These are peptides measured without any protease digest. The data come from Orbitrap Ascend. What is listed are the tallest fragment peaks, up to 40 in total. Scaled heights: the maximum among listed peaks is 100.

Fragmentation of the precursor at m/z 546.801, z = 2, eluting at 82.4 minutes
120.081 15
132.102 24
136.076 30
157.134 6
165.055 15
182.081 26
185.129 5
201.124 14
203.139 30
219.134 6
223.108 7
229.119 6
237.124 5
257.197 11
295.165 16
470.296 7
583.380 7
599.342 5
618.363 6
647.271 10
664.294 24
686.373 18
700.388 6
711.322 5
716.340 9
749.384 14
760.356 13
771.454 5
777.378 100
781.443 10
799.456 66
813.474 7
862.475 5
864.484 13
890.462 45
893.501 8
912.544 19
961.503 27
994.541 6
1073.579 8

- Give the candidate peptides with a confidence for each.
  KEYENIIAL
Certainty: 99%

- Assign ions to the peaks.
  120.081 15 ?
132.102 24 y1
136.076 30 immonium Y
157.134 6 ?
165.055 15 ?
182.081 26 ?
185.129 5 y2-18
201.124 14 ?
203.139 30 y2
219.134 6 ?
223.108 7 ?
229.119 6 ?
237.124 5 ?
257.197 11 ?
295.165 16 ?
470.296 7 ?
583.380 7 ?
599.342 5 ?
618.363 6 ?
647.271 10 b5-17
664.294 24 b5
686.373 18 ?
700.388 6 ?
711.322 5 ?
716.340 9 ?
749.384 14 a6
760.356 13 b6-17
771.454 5 ?
777.378 100 b6
781.443 10 ?
799.456 66 ?
813.474 7 ?
862.475 5 ?
864.484 13 ?
890.462 45 b7
893.501 8 ?
912.544 19 ?
961.503 27 b8
994.541 6 ?
1073.579 8 ?
Likely also present: VTEKDLLLY/2 at m/z 547.31, with y1 182.08, b2 201.12, y2 295.17, b6 686.37, b7 799.46, y7 893.50, b8 912.54, y8 994.54